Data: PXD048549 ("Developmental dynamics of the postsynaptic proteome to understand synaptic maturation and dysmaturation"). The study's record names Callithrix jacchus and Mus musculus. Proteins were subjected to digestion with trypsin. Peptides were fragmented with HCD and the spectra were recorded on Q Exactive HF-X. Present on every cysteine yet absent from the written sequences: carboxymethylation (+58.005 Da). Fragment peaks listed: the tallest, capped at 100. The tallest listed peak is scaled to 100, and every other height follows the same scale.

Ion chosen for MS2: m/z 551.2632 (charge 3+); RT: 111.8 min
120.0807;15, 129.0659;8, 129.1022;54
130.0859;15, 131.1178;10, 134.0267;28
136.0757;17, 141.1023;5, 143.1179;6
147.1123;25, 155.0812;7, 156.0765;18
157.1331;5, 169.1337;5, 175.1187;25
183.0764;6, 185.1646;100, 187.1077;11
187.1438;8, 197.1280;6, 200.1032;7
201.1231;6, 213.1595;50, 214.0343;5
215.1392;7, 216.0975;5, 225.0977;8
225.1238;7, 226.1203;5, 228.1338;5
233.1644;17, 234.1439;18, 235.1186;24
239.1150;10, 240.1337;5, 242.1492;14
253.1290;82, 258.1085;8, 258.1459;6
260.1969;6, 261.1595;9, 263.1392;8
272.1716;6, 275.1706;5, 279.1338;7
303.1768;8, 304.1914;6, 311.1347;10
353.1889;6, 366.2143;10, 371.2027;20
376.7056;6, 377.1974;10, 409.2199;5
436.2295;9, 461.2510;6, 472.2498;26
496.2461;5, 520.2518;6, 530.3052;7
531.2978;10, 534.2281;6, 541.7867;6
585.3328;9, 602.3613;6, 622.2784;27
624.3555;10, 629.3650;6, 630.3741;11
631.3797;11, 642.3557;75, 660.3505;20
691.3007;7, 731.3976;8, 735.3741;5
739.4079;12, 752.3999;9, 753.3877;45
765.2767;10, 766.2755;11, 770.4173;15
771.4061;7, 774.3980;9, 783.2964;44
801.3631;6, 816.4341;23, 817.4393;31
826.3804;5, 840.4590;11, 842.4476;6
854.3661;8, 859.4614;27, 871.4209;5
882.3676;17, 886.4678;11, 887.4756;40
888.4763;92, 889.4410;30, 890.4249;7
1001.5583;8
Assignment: KYNTDCVQGLTHSK (very high, 99%)
Chemical formula: C69H110N20O25S
Monoisotopic mass: 1650.7672 Da
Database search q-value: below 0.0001
Residues whose order the peaks leave open: K1-D5
Annotation:
129.10  y1-H2O+
130.09  y1-NH3+
136.08  Y immonium
147.11  y1+
234.14  y2+
353.19  y3-H2O+
371.20  y3+
376.71  y7-H2O++
377.20  y7-NH3++
409.22  int GLTH
472.25  y4+
534.23  b9++
585.33  y5+
622.28  b5+
642.36  y6+
752.40  y7-H2O+
753.39  y7-NH3+
766.28  b6-NH3+
770.42  y7+
783.30  b6+
854.37  a7+
882.37  b7+